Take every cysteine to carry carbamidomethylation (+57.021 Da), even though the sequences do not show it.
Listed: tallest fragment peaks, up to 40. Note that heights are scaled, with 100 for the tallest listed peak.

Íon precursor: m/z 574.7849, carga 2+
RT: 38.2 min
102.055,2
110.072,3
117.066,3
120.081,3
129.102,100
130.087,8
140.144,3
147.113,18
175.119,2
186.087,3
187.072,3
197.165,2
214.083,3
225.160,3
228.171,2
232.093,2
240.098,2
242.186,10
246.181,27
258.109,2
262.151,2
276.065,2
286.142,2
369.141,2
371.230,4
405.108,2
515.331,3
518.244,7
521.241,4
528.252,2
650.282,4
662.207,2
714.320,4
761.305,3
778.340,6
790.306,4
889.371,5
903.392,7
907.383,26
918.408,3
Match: LKEQECDVK [0.99]
Molecular formula: C47H81N13O18S
Monoisotopic mass: 1147.5543 Da
Mass error: +0.8 ppm
Explained intensity: 82%
Source protein: Arginase-1 (ARG1, P05089)
Measured neutral mass: 1147.555 Da
Order taken from the database: C6-D7
What each peak is:
y1 147.113
y2 246.181
y4 521.241
y5 650.282
y6 778.340
y7 907.383
y8++ 518.244
b2 242.186
b3 371.230
b7 903.392
y1-H2O 129.102
y1-NH3 130.087
y2-H2O 228.171
y7-H2O 889.371
b2-NH3 225.160
int EQ-H2O 240.098
int EQ 258.109
int CD 276.065
int ECD 405.108
E immonium 102.055

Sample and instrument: organism=Homo sapiens. Sample conditions: material: skin stratum corneum (tape strip); clinical group: normal skin. enzyme=trypsin. Precursors were fragmented using HCD; instrument: Q Exactive.